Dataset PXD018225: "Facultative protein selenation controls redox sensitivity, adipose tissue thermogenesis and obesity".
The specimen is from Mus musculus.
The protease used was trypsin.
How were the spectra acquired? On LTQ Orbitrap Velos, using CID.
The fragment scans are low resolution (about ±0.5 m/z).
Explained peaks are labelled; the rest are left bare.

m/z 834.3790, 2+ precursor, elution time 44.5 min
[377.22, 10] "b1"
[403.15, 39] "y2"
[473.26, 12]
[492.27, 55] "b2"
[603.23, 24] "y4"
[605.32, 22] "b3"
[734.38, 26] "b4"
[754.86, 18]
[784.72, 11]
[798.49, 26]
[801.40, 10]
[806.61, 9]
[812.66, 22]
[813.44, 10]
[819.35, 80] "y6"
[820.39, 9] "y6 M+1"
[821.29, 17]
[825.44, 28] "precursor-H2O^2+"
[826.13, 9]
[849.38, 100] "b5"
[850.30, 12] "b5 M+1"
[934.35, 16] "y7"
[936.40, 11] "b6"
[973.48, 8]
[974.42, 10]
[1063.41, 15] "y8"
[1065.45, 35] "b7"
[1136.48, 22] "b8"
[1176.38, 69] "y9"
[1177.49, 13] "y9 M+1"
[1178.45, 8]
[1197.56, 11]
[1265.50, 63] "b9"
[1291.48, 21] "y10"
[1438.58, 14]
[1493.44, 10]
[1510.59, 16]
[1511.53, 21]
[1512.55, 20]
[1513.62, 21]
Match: [+229.1629]-FDIEDSEAEC[+125.0477]R, 99%
PTMs: a TMT 6/10/11-plex tag on the N-terminus and N-ethylmaleimide on C10; Molecular formula: C67[13C]4H107N16[15N]O27S; Calculated monoisotopic mass: 1666.7348 Da; Mass error: +5.2 ppm; Share of listed intensity explained: 70%; Bond coverage: 9 of 10; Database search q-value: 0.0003; Source protein: Microtubule-actin cross-linking factor 1, isoforms 1/2/3/4 (Macf1, Q9QXZ0); Protein positions: 5138-5148; Neutral mass: 1666.743 Da; Order not fixed by the main ion series: C10-R11